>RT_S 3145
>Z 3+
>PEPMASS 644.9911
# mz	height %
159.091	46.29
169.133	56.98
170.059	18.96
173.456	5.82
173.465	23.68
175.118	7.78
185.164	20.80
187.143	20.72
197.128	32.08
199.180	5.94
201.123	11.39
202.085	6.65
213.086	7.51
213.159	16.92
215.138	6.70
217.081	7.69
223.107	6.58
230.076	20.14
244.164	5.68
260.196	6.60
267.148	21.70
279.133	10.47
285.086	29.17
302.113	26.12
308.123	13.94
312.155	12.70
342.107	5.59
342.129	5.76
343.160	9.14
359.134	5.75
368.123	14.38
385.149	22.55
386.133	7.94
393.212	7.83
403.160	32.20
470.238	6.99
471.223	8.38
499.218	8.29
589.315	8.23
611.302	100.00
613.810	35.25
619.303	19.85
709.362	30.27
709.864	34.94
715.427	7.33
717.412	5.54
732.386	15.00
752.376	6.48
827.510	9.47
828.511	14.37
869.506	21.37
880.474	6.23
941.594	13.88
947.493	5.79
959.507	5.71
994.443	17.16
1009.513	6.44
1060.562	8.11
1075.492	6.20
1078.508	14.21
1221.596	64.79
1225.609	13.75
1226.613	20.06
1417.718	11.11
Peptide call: WDTIPVPDEYKEEALK (99%)
Modifications: none; Precursor mass error: -0.1 ppm; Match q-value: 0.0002; Residues the ladder does not order: W1-D2, P5-V6, P7-D8, E12-A14, L15-K16
Ion assignments: 611.30 (y10^2+) | 1221.60 (y10) | 159.09 (W immonium) | 709.86 (y12^2+ isotope) | 403.16 (b3) | 709.36 (y12^2+) | 302.11 (b2) | 385.15 (b3-H2O) | 312.16 (int(VPD)) | 1417.72 (y12) | 589.32 (y5) | 260.20 (y2) | 1009.51 (y8) | 880.47 (y7) | 342.13 (int(PDE)) | 717.41 (y6)

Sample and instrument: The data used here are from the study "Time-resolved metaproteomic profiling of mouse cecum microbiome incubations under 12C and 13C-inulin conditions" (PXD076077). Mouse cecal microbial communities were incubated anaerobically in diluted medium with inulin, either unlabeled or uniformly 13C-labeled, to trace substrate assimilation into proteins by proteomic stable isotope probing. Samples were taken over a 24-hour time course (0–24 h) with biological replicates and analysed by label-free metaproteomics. Protein digestion was performed with trypsin. The instrument was Orbitrap Fusion, and the fragmentation method was HCD.